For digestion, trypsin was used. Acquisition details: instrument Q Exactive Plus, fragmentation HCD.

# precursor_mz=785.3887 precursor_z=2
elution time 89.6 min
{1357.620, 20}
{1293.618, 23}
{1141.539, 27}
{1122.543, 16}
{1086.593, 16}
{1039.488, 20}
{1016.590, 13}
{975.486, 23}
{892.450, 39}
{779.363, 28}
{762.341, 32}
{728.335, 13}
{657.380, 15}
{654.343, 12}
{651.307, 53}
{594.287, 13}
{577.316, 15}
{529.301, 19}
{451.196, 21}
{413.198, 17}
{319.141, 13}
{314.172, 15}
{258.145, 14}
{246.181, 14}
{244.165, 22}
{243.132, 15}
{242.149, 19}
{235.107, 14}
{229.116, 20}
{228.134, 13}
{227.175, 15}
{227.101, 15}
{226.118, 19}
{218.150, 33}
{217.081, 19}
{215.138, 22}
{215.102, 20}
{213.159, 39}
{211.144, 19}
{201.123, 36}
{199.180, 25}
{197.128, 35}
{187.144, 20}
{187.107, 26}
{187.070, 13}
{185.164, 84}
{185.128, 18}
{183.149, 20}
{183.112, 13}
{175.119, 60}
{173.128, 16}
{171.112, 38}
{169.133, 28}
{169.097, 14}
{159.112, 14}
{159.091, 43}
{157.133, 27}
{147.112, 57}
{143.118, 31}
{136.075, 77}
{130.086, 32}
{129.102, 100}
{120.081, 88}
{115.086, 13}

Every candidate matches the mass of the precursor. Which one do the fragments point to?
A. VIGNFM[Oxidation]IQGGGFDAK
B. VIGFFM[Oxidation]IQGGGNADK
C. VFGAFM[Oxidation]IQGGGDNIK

Answer: A

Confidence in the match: almost certain, 99%
Assigned peaks: imm F 120.081; y1-H2O+ 129.102; y1-NH3+ 130.086; y1+ 147.112; a2+ 185.164; y2-NH3+ 201.123; b2+ 213.159; y2+ 218.150; internal-GNF 319.141; y6+ 594.287; y7+ 651.307; y8-NH3+ 762.341; y8+ 779.363; y9+ 892.450; y10-CH4SO+ 975.486; y10+ 1039.488; y13-CH4SO+ 1293.618; y13+ 1357.620